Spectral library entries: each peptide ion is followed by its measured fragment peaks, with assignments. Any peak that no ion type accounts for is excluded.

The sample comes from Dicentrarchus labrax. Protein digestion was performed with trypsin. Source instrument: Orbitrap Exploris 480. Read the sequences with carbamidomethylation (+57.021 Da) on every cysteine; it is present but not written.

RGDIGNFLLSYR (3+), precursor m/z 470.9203
120.081, 941 (Imm-F)
136.076, 137 (Imm-Y)
158.093, 42 (y1-NH3)
173.129, 68 (int(LS-CO))
175.119, 188 (y1)
201.123, 49 (int(LS))
223.108, 57 (int(SY-CO))
250.135, 32 (b5^2+)
251.102, 37 (int(SY))
321.155, 65 (y2-NH3)
329.157, 125 (b3)
338.182, 63 (y2)
408.185, 34 (y3-NH3)
425.214, 434 (y3)
442.241, 160 (b4)
499.264, 157 (b5)
520.286, 30 (y4-H2O)
521.274, 52 (y4-NH3)
538.298, 999 (y4)
585.311, 81 (a6)
613.305, 719 (b6)
651.381, 297 (y5)
732.376, 307 (a7)
743.352, 60 (b7-NH3)
760.373, 370 (b7)
798.457, 70 (y6)
856.439, 39 (b8-NH3)
873.459, 71 (b8)
Match confidence: 0.99

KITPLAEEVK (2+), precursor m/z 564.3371
129.102, 999 (y1-H2O)
130.087, 85 (y1-NH3)
147.113, 166 (y1)
185.128, 113 (int(LA))
187.144, 38 (int(IT-CO))
214.192, 40 (a2)
215.140, 37 (int(IT))
224.176, 61 (b2-H2O)
225.158, 43 (b2-NH3)
242.187, 93 (b2)
246.182, 125 (y2)
315.238, 42 (a3)
343.234, 87 (b3)
375.225, 38 (y3)
393.226, 67 (y7^2+)
411.226, 42 (int(PLAE))
443.748, 37 (y8^2+)
500.290, 40 (y9^2+)
504.267, 47 (y4)
540.267, 106 (int(PLAEE))
575.303, 79 (y5)
639.336, 64 (int(PLAEEV))
688.384, 63 (y6)
785.441, 519 (y7)
868.480, 36 (y8-H2O)
882.493, 80 (b8)
886.489, 552 (y8)
981.559, 33 (b9)
999.573, 174 (y9)
Match confidence: 0.99